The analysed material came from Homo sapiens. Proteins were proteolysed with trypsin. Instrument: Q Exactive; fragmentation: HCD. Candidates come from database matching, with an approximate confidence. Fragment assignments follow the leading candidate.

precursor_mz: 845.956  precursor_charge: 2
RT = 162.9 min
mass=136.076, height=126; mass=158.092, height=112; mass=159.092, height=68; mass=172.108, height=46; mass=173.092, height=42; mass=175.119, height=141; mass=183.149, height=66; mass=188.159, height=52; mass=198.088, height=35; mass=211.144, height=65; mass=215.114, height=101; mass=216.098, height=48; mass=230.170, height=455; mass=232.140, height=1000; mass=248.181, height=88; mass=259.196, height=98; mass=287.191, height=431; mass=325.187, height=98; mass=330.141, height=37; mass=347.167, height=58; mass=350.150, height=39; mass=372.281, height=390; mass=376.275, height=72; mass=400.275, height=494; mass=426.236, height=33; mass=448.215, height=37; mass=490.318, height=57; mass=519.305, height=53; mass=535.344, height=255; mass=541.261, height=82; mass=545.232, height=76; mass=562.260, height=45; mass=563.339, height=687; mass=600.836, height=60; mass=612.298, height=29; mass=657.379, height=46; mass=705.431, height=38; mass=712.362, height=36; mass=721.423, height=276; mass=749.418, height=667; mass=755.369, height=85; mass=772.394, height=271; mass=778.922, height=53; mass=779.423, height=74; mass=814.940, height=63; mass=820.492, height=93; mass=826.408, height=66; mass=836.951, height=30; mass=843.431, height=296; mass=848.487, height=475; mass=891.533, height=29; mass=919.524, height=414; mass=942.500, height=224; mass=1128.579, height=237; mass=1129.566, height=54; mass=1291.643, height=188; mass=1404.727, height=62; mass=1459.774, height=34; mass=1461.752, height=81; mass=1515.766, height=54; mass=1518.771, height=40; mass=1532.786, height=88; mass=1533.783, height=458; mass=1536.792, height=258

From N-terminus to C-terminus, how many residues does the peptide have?
Residues: 13.

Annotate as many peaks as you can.
175.119 y1 +R
232.140 y2 +G
347.167 y3 +D
448.215 y4 +T
562.260 y5 +N
772.394 y7 +PL
843.431 y8 +A
942.500 y9 +V
1128.579 y10 +W
1291.643 y11 +Y
1404.727 y12 +L
287.191 b1 +(+229.16)-G
400.275 b2 +L
563.339 b3 +Y
749.418 b4 +W
848.487 b5 +V
919.524 b6 +A
1459.774 b11
158.092 y1-NH3
215.114 y2-NH3
330.141 y3-NH3
545.232 y5-NH3
755.369 y7-NH3
826.408 y8-NH3
259.196 a1
372.281 a2
535.344 a3
721.423 a4
820.492 a5
891.533 a6
836.951 prec-H2O++
183.149 PL-CO internal
198.088 NT-H2O internal
211.144 PL internal
216.098 NT internal
325.187 PLN internal
350.150 YW internal
426.236 PLNT internal
541.261 PLNTD internal
136.076 imm(Y)
159.092 imm(W)
230.170 tag ion

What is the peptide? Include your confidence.
  (+229.16)-GLYWVAPLNTDGR [confident, 99%]

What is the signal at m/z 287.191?
At m/z 287.191 the ion is b1, which denotes the first residue (G), charge 1+.

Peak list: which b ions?
b1, b2, b3, b4, b5, b6 and b11.

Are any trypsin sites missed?
Zero missed sites.